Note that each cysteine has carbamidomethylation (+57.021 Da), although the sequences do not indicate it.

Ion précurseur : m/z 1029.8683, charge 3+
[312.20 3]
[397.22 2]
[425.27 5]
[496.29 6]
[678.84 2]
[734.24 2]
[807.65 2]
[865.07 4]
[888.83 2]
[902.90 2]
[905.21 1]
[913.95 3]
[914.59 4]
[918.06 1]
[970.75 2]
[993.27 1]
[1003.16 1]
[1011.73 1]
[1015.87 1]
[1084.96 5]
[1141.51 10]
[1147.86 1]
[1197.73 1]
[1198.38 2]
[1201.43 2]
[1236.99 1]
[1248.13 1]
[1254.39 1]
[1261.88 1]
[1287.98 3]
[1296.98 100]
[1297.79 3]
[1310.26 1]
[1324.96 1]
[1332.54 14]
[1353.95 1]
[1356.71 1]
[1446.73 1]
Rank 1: [Delta:H(2)C(2)]-LGDLAPTLLDLLNVEQPEDMTGESLIKH
Assignment confidence: 0.40
Matched peaks: 312.20 b3 | 425.27 b4 | 496.29 b5 | 865.07 y23(3+) | 888.83 y24(3+) | 913.95 y16(2+) | 1084.96 y19(2+) | 1141.51 y20(2+) | 1296.98 y23(2+) | 1332.54 y24(2+)

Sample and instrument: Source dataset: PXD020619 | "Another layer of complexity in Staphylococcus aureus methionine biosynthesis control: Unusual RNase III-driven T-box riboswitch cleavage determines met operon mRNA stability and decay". The sample originates from Staphylococcus aureus subsp. aureus str. Newman. Sample details: strain: Newman; material: cells; medium: chemically defined medium without methionine; treatment: methionine addition after methionine deprivation; dose: 10 mM methionine. Enzymatic digestion was performed using trypsin. Low-resolution MS/MS; allow 0.5 m/z on fragment masses.